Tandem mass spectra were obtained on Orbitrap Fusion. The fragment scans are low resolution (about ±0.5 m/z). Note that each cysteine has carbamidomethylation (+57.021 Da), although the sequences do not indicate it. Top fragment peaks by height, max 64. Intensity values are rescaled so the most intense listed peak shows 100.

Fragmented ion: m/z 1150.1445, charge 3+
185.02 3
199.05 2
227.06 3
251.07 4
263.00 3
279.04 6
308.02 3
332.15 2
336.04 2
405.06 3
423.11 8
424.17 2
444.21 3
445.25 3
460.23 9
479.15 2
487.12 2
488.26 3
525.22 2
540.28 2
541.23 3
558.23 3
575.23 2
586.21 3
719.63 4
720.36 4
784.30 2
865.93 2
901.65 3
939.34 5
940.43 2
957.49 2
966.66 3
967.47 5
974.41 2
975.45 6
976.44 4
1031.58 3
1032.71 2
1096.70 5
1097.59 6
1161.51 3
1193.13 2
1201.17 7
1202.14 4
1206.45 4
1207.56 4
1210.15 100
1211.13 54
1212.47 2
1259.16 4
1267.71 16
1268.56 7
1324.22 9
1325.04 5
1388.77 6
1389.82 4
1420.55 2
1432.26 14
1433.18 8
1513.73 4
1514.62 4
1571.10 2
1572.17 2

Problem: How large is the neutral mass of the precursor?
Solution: 3447.412 Da [(m/z − 1.00728) × 3].

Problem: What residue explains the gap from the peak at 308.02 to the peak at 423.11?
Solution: Spacing 115.09 -> aspartate (D), residue mass 115.03.

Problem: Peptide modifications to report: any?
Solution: Yes, it carries a heavy SILAC label on R24 and a heavy SILAC label on R28.

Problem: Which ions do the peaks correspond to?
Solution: 185.02 (y1), 308.02 (b3), 332.15 (y2), 405.06 (b4-18), 423.11 (b4), 424.17 (b4 M+1), 460.23 (y3), 488.26 (y7^2), 575.23 (y4), 586.21 (b5), 865.93 (y13^2), 901.65 (y14^2), 957.49 (y7-18), 975.45 (y7), 976.44 (y7 M+1), 1031.58 (y16^2), 1161.51 (y18^2), 1210.15 (y19^2), 1267.71 (y20^2), 1324.22 (y21^2), 1388.77 (y22^2), 1432.26 (y23^2), 1513.73 (y24^2)

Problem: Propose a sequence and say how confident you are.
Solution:
- SGYDYSELDPEMEMAYEGQYDAYR[+10.0083]DQFR[+10.0083] [high]